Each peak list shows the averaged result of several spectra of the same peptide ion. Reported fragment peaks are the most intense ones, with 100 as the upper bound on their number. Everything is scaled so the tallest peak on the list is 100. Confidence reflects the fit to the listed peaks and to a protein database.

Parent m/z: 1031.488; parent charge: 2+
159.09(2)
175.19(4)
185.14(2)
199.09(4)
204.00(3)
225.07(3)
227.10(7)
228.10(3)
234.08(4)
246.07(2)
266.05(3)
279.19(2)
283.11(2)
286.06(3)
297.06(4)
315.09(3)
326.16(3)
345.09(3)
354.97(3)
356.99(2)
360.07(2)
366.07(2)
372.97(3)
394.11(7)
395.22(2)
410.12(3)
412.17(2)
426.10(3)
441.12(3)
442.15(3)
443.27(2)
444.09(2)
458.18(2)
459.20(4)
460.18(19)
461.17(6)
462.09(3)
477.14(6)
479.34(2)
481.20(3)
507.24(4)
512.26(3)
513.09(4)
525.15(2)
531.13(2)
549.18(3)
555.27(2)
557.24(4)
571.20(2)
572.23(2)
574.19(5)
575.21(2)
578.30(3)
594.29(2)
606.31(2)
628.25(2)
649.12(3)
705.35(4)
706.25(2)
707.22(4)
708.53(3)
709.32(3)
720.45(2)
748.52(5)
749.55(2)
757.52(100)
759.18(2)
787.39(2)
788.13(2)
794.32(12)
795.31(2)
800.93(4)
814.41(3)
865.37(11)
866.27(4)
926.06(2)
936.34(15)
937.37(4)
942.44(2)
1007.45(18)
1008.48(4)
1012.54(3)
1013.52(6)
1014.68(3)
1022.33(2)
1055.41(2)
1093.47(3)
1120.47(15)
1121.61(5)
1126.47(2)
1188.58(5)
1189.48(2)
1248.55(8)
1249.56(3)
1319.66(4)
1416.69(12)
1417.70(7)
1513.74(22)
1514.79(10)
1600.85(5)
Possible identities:
#1 ASSSESPPAQLAAASTESQSR (99%)
Mods: none
Elemental formula: C82H136N26O36
Calculated monoisotopic mass: 2060.9611 Da
Source protein: Organelle RRM domain-containing protein 1, chloroplastic (ORRM1, C0HFE5)
Position in protein: 56-76
Protein's organism: Zea mays
Peak identities: 159.09 b(2), 175.19 y(1), 246.07 b(3), 315.09 b(4)-18, 444.09 b(5)-18, 459.20 y(4)-18, 460.18 y(4)-17, 461.17 y(4)-17 M+1, 477.14 y(4), 531.13 b(6)-18, 549.18 b(6), 606.31 y(5), 628.25 b(7)-18, 707.22 y(6), 757.52 y(15)(2+), 794.32 y(7), 795.31 y(7) M+1, 800.93 y(16)(2+), 814.41 b(9), 865.37 y(8), 866.27 y(8) M+1, 936.34 y(9), 937.37 y(9) M+1, 942.44 b(10), 1007.45 y(10), 1008.48 y(10) M+1, 1055.41 b(11), 1120.47 y(11), 1121.61 y(11) M+1, 1126.47 b(12), 1248.55 y(12), 1249.56 y(12) M+1, 1319.66 y(13), 1416.69 y(14), 1417.70 y(14) M+1, 1513.74 y(15), 1514.79 y(15) M+1, 1600.85 y(16)

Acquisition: Sample species: Zea mays. The method of fragmentation was HCD. Fragments were measured at unit resolution, so match them within 0.5 m/z.